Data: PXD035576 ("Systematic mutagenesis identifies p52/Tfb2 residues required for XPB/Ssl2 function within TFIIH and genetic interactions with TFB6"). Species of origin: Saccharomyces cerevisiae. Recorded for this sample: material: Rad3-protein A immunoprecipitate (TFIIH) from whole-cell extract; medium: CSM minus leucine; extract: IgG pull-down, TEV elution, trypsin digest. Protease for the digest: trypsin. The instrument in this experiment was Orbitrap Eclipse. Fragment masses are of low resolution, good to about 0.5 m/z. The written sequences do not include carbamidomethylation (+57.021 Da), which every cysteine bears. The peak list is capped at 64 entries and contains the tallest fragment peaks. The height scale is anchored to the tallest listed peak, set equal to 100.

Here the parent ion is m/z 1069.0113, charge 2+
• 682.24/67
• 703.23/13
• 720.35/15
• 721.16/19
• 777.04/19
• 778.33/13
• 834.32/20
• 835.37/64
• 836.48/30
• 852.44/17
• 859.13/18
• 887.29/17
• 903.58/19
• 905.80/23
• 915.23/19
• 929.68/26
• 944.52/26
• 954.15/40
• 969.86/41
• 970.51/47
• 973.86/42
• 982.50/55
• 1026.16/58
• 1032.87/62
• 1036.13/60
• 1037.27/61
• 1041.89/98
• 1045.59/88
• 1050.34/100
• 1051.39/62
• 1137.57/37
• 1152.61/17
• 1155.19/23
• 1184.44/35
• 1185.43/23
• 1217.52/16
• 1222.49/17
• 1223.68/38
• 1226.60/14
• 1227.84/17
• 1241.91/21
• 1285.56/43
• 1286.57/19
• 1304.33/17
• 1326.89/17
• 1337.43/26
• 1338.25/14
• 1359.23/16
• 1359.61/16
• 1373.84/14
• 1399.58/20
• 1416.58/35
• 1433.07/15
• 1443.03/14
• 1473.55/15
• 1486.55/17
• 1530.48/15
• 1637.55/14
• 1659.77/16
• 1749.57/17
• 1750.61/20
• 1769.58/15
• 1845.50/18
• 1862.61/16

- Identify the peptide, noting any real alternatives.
  DYTVELMTDSFGNYLIQK [99%]

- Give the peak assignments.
  778.33 → y6
835.37 → y7
982.50 → y8
1184.44 → y10
1285.56 → y11
1416.58 → y12
721.16 → b6
852.44 → b7
1359.61 → b12
1473.55 → b13
1749.57 → b15
1399.58 → y12-NH3
703.23 → b6-H2O
834.32 → b7-H2O
1050.34 → b9-H2O
836.48 → y7 M+1
1051.39 → b9-H2O M+1
1185.43 → y10 M+1
1286.57 → y11 M+1
1750.61 → b15 M+1

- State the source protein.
  Pumilio homology domain family member 4 (PUF4, P25339), residues 602 to 619.

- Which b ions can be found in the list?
  b6, b7, b12, b13 and b15.

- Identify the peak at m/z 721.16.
  For m/z 721.16, the assignment is b6: the first 6 residues (DYTVEL), charge 1+.